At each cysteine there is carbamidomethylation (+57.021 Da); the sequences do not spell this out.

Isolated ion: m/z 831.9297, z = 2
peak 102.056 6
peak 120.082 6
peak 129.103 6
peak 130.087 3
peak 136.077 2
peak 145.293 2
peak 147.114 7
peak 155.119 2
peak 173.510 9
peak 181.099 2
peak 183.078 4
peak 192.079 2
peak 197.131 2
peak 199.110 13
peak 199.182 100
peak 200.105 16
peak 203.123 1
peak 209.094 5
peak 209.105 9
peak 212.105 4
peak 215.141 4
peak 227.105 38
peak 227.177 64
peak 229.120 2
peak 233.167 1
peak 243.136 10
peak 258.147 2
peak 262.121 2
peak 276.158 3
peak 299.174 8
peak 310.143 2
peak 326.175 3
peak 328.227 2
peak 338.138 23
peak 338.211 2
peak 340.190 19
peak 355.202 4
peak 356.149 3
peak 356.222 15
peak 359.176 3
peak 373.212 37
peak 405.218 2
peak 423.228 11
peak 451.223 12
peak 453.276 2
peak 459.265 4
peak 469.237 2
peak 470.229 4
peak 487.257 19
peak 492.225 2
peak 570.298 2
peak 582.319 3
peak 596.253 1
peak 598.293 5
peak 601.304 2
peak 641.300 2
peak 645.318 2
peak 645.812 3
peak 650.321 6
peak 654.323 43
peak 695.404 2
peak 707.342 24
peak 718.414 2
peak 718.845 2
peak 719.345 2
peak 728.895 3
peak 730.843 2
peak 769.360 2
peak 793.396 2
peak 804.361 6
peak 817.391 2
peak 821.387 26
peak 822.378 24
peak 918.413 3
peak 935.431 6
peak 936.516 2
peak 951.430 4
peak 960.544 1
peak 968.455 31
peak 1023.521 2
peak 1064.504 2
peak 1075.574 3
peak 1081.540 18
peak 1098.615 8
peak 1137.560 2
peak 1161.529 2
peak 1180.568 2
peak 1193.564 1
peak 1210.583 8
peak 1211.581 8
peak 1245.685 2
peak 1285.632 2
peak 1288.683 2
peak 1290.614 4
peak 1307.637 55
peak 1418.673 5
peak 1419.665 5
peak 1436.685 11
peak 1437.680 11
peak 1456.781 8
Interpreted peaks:
  199.18 a2
  227.18 b2
  1307.64 y11
  654.32 y11(2+)
  227.11 int(EP)
  373.21 y3
  968.46 y8
  821.39 y7
  707.34 y6
  338.14 int(EPE-H2O)
  487.26 y4
  340.19 int(IEP)
  1081.54 y9
  356.22 b3
  199.11 int(EP-CO)
  1437.68 y12+i
  1436.69 y12
  243.14 int(IE)
  1211.58 y10+i
  1210.58 y10
  147.11 y1
  102.06 imm E
  650.32 y5
  804.36 y7-NH3
  120.08 imm F
  129.10 y1-H2O
  209.09 int(EP-H2O)
  1419.67 y12-NH3
  1418.67 y12-H2O
  1290.61 y11-NH3
  212.11 int(NP)
  470.23 y4-NH3
  951.43 y8-NH3
  355.20 y3-H2O
  215.14 int(IE-CO)
  582.32 b5
  276.16 y2
  645.81 y11-NH3(2+)
  130.09 y1-NH3
  356.15 int(EPE)
  469.24 int(IEPE)
  136.08 imm Y
  453.28 b4
  601.30 int(PELFN)
  719.35 y12(2+)+i
  338.21 b3-H2O
  258.15 y2-H2O
  718.85 y12(2+)
  645.32 y11-H2O(2+)
  262.12 int(FN)
  328.23 a3
  695.40 b6
  1193.56 y10-NH3
Match: LIEPELFNGYNPEK (high, 99%)
Mods: none
Chemical formula: C77H115N17O24
Calculated mass: 1661.8301 Da
Precursor mass error: +8.9 ppm
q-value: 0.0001
Protein: Fatty acid synthase subunit alpha (FAS2, P19097)
Order taken from the database: none

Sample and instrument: Sample from Saccharomyces cerevisiae. Sample conditions: method: nano C18 LC, Orbitrap Fusion DDA, label-free. enzyme=trypsin. Fragmentation method: HCD.